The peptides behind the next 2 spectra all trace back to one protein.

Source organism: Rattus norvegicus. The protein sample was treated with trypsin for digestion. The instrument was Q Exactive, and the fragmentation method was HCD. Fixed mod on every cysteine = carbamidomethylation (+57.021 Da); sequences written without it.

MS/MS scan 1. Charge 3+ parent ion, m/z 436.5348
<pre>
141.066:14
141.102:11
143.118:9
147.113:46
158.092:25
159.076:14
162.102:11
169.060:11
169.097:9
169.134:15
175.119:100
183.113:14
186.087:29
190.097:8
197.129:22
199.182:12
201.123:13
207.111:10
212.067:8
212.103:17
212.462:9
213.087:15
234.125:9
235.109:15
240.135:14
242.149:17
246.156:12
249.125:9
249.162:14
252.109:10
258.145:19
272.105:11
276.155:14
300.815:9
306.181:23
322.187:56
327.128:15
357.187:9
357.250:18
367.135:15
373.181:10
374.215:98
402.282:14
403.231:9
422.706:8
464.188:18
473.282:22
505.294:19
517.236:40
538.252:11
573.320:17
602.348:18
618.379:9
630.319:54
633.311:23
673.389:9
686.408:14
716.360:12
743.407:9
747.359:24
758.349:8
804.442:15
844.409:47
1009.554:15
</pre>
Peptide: PDNHPNCVGAAR
Match probability: 99%
Runners-up: none close
Fragment assignments: 175.119: y1, 246.156: y2, 374.215: y4, 473.282: y5, 633.311: y6, 747.359: y7, 844.409: y8, 422.706: y8^2, 213.087: b2, 327.128: b3, 464.188: b4, 158.092: y1-17, 357.187: y4-17, 367.135: internal DNH

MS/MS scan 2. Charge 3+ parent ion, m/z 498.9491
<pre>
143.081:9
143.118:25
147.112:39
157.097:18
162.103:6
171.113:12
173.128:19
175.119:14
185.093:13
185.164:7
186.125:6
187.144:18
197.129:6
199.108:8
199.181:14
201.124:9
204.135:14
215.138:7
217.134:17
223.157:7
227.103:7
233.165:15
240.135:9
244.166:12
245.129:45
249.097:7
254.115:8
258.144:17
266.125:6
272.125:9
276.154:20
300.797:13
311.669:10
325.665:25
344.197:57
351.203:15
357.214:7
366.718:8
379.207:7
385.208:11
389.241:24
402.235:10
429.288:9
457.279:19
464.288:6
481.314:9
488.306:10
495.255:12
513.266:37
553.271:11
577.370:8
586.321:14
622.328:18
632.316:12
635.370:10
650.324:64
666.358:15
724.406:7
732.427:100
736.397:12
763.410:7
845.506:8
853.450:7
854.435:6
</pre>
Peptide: PSSIQHIPFVIEK
Match probability: 99%
Runners-up: none close
Fragment assignments: 147.112: y1, 276.154: y2, 389.241: y3, 488.306: y4, 635.370: y5, 732.427: y6, 366.718: y6^2, 845.506: y7, 185.093: b2, 272.125: b3, 385.208: b4, 513.266: b5, 650.324: b6, 325.665: b6^2, 763.410: b7, 258.144: y2-18, 254.115: b3-18, 495.255: b5-18, 632.316: b6-18, 666.358: b12-17^2, 157.097: a2, 357.214: a4, 622.328: a6, 173.128: internal SI-28, 201.124: internal SI, 217.134: internal PF-28, 245.129: internal PF, 266.125: internal QH, 344.197: internal PFV, 379.207: internal IQH, 457.279: internal IPFV, 586.321: internal PFVIE

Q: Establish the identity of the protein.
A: 2-hydroxyacyl-CoA lyase 1 (Hacl1, Q8CHM7).

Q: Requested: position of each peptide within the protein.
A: PSSIQHIPFVIEK (144-156), PDNHPNCVGAAR (258-269).

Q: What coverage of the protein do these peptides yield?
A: Out of 581 residues, 25; that is 4%.